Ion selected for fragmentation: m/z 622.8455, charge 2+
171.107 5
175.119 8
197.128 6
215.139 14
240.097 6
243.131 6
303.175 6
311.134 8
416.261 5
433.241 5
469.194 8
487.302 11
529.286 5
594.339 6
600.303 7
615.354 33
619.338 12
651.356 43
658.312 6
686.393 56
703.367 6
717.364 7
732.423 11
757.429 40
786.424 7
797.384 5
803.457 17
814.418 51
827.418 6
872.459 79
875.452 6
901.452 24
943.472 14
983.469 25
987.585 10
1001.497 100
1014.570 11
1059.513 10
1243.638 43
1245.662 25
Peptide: EQALAISVSAQK
Posterior probability: 0.90
Molecular formula: C53H93N15O19 | Theoretical neutral mass: 1243.6772 Da | Error: -0.6 ppm | Bonds covered: 5 of 11 | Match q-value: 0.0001 | Neutral mass: 1243.676 Da | Residues whose order the peaks leave open: E1-Q2, A3-L4, S7-V8, S9-K12
Fragment assignments:
b2-H2O+: 240.10
b3-H2O+: 311.13
y4+: 433.24
y6+: 619.34
y7+: 732.42
y8-NH3+: 786.42
y8+: 803.46
y10+: 987.59
Probable co-eluting peptide: ELEDAAQALQR, 2+, precursor 622.32. Ions: y1+ 175.12, b2+ 243.13, y2+ 303.18, y3+ 416.26, y5+ 615.35, y6+ 686.39, y7+ 757.43, y8+ 872.46, y9+ 1001.50

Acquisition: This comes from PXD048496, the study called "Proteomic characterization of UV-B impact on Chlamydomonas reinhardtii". The sample material stems from Chlamydomonas reinhardtii. The sample: material: cells, membrane-enriched pellet; treatment: control (UV-B blocked); time: 16 h; medium: High Salt Medium. Protein cleavage by trypsin. Acquisition was done on Q Exactive HF.